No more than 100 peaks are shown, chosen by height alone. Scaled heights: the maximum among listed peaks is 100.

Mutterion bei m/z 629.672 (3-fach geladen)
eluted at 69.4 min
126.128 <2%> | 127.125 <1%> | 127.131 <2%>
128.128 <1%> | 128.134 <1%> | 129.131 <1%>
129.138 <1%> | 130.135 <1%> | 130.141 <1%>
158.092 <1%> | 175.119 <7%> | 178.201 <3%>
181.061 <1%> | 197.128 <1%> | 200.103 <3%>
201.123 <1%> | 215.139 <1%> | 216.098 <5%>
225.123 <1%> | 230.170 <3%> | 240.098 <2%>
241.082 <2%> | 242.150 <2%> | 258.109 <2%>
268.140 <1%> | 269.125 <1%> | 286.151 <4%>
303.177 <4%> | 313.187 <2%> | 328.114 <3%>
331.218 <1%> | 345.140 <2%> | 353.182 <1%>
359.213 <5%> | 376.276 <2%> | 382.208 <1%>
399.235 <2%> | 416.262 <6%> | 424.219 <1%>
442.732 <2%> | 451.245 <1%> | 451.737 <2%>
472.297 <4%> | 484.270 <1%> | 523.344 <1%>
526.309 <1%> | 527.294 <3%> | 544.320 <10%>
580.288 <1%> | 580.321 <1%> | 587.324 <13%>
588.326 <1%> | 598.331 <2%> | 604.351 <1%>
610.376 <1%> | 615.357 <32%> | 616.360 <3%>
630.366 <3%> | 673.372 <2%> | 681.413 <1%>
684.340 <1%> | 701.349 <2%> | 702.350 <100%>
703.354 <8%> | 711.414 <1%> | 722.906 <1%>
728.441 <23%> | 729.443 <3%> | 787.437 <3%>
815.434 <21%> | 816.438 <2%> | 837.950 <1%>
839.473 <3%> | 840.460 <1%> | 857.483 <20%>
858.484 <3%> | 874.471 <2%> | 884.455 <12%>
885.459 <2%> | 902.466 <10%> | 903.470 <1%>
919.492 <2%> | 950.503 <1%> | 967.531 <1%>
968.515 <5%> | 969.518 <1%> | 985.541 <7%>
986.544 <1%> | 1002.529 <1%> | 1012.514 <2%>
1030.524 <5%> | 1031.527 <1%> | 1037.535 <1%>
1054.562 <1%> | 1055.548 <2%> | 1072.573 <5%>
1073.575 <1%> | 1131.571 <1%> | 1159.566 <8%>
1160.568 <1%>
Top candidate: [TMT6plex]-ELDDISQEIAQLQR
Match probability: 99%
Modifications: a TMT 6/10/11-plex tag on the N-terminus | Formula: C77[13C]4H136N21[15N]O29 | Theoretical neutral mass: 1885.9948 Da | Intensity explained: 90% | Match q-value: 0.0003 | Protein match: Epidermal growth factor receptor substrate 15-like 1 (Eps15l1, Q60902) | Residues: 383-396 | Order taken from the database: none
Peak assignments: 175.119 [y1 +R], 303.177 [y2 +Q], 416.262 [y3 +L], 544.320 [y4 +Q], 615.357 [y5 +A], 728.441 [y6 +I], 857.483 [y7 +E], 985.541 [y8 +Q], 1072.573 [y9 +S], 359.213 [b1 +[TMT6plex]-E], 472.297 [b2 +L], 587.324 [b3 +D], 702.350 [b4 +D], 815.434 [b5 +I], 902.466 [b6 +S], 1030.524 [b7 +Q], 1159.566 [b8 +E], 158.092 [y1-17], 286.151 [y2-17], 399.235 [y3-17], 526.309 [y4-18], 527.294 [y4-17], 598.331 [y5-17], 711.414 [y6-17], 839.473 [y7-18], 840.460 [y7-17], 967.531 [y8-18], 968.515 [y8-17], 484.270 [y8-18^2+], 1054.562 [y9-18], 1055.548 [y9-17], 684.340 [b4-18], 884.455 [b6-18], 1012.514 [b7-18], 331.218 [a1], 787.437 [a5], 874.471 [a6], 1002.529 [a7], 1131.571 [a8], 200.103 [AQ internal], 201.123 [IS internal], 216.098 [SQ internal], 240.098 [QE-18 internal], 242.150 [QL internal], 258.109 [QE internal], 313.187 [IAQ internal], 345.140 [SQE internal], 230.170 [cleaved tag], 126.128 [tag reporter], 127.125 [tag reporter], 127.131 [tag reporter], 128.128 [tag reporter], 128.134 [tag reporter], 129.131 [tag reporter], 129.138 [tag reporter], 130.135 [tag reporter], 130.141 [tag reporter], 588.326 [b3 M+1], 616.360 [y5 M+1], 703.354 [b4 M+1], 729.443 [y6 M+1], 816.438 [b5 M+1], 858.484 [y7 M+1], 885.459 [b6-18 M+1], 903.470 [b6 M+1], 969.518 [y8-17 M+1], 986.544 [y8 M+1], 1031.527 [b7 M+1], 1073.575 [y9 M+1], 1160.568 [b8 M+1]

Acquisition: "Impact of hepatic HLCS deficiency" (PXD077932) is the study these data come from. Species: Mus musculus. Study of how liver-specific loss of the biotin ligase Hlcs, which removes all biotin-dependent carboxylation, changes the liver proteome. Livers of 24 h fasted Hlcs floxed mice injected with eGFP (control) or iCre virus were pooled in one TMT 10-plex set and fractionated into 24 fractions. Experimental condition: run type: fraction series; material: liver; genotype: Hlcs floxed; time: 24 h fasted; tmt mix: eGFP-injected control and iCre-injected Hlcs liver knockout; fraction: 18. Proteolysis: trypsin. The peptide ions were fragmented by HCD; the mass spectrometer was Orbitrap Fusion Lumos.